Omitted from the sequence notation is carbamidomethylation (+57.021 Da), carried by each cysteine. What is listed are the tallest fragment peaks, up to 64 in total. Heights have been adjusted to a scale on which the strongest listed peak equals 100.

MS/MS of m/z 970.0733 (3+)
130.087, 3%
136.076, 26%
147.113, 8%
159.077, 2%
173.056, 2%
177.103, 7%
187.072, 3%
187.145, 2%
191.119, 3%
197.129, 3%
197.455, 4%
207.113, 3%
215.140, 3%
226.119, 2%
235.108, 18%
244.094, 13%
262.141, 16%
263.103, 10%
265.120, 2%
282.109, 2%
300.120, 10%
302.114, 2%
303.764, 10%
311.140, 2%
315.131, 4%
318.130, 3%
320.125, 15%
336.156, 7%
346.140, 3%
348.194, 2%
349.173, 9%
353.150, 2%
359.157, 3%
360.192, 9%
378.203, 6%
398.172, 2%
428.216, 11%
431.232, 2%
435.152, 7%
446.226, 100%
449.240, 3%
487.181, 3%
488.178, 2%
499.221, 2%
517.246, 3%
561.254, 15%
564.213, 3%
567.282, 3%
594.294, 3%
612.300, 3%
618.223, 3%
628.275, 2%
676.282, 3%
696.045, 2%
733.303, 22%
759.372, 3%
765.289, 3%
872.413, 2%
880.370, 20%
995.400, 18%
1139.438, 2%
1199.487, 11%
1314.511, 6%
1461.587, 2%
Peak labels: y1+ = 147.11, y2+ = 262.14, y3+ = 349.17, y4+ = 446.23, y5+ = 561.25, y6+ = 676.28, y7+ = 733.30, y8+ = 880.37, y9+ = 995.40, y11+ = 1199.49, y12+ = 1314.51, y13+ = 1461.59, b2+ = 215.14, b3+ = 378.20, b4+ = 449.24, b5+ = 612.30, b6+ = 759.37, y1-NH3+ = 130.09, y4-H2O+ = 428.22, b2-H2O+ = 197.13, b3-H2O+ = 360.19, b4-H2O+ = 431.23, b5-H2O+ = 594.29, a2+ = 187.15, int(GE-CO) = 159.08, int(GD) = 173.06, int(GE) = 187.07, int(YA-CO) = 207.11, int(YA) = 235.11, int(GGE) = 244.09, int(FD) = 263.10, int(TY) = 265.12, int(DPS-H2O) = 282.11, int(DPS) = 300.12, int(YF) = 311.14, int(GGEA) = 315.13, int(FDG) = 320.13, int(TYA) = 336.16, int(YAY) = 398.17, int(DGFD) = 435.15, int(TYAY) = 499.22, imm Y = 136.08
Sequences that fit:
1. LTYAYFMGGEAGDAFDGFDFGDDPSDK (confidence 0.99)
Formula: C131H174N28O46S
Monoisotopic mass: 2907.1858 Da
Mass error: +4.2 ppm
Source protein: Fibrinogen gamma chain (FGG, F6W2Y1)
Residues: 309-335
Stretches of unproven order: L1-T2, M7-A14, G17-F18

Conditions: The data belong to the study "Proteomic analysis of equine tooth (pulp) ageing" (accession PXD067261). The sample under study is from Equus caballus. Peptides were generated by digestion with trypsin. Instrument for these spectra: Q Exactive HF.